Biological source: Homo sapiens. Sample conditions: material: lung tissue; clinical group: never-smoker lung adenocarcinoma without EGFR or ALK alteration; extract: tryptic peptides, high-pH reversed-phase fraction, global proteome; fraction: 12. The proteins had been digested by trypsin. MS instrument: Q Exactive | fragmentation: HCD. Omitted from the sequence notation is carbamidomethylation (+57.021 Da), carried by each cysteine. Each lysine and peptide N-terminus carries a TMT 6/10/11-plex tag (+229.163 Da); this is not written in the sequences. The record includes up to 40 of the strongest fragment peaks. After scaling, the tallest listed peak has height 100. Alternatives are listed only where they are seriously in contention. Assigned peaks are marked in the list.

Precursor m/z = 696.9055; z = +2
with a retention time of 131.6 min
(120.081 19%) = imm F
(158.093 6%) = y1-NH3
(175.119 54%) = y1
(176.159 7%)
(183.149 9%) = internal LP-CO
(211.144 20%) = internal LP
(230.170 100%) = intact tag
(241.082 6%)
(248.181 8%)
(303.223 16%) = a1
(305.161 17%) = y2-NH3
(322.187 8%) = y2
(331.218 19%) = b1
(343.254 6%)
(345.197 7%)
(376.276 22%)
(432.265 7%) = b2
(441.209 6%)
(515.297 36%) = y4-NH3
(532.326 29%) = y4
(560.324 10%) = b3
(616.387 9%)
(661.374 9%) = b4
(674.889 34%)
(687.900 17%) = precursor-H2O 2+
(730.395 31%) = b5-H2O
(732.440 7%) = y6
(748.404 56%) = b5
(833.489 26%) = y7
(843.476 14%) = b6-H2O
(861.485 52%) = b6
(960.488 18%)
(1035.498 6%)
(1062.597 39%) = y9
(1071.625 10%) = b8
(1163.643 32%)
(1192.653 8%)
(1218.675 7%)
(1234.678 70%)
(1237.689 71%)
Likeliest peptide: TTQTSLPLFR
Chance of being right: 0.99
Modifications: only the fixed ones
Elemental formula: C60[13C]4H106N15[15N]O18
Cleavages seen: 8 of 9
Species: Homo sapiens
Precursor neutral mass: 1391.796 Da